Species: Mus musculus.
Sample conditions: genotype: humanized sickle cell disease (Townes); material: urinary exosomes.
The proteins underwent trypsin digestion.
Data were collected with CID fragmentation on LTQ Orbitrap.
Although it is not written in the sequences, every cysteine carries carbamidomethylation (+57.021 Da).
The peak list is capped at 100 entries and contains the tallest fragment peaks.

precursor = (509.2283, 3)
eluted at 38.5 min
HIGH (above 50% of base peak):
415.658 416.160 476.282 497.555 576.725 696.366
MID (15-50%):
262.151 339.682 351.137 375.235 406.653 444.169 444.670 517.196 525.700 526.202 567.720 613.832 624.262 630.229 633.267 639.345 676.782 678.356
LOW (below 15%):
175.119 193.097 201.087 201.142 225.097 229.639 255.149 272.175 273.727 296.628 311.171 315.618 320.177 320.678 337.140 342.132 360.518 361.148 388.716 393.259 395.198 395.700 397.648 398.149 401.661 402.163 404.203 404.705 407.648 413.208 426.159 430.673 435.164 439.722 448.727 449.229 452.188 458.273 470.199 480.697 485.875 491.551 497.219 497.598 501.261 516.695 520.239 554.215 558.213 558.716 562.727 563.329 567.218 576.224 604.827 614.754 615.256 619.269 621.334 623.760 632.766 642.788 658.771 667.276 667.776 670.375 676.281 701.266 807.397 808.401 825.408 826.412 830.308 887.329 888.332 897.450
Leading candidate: SHSSACAEGYTLSR
ID confidence: 99%
Mods: only the fixed ones | Theoretical neutral mass: 1524.6627 Da | Backbone bonds with an ion: 10 of 13 | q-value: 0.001 | From protein: Pro-epidermal growth factor (Egf, P01132) | Position in protein: 342-355 | Taxon: Mus musculus | Measured neutral mass: 1524.663 Da | Residues the ladder does not order: S1-H2, S3-A5
Fragment assignments:
175.119  y1
201.087  internal-AE
225.097  b2
229.639  y4-H2O 2+
262.151  y2
311.171  y5-H2O 2+
315.618  b6 2+
320.177  y5 2+
339.682  y6-H2O 2+
342.132  b7-H2O 2+
351.137  b7 2+
375.235  y3
404.203  y7-H2O 2+
406.653  b8-H2O 2+
413.208  y7 2+
415.658  b8 2+
435.164  b9-H2O 2+
439.722  y8-H2O 2+
444.169  b9 2+
448.727  y8 2+
452.188  b5-H2O
458.273  y4-H2O
470.199  b5
476.282  y4
516.695  b10-H2O 2+
525.700  b10 2+
567.218  b11-H2O 2+
576.224  b11 2+
621.334  y5-H2O
623.760  b12-H2O 2+
630.229  b6
632.766  b12 2+
639.345  y5
667.276  b13-H2O 2+
676.281  b13 2+
678.356  y6-H2O
696.366  y6
701.266  b7
807.397  y7-H2O
825.408  y7
830.308  b8
887.329  b9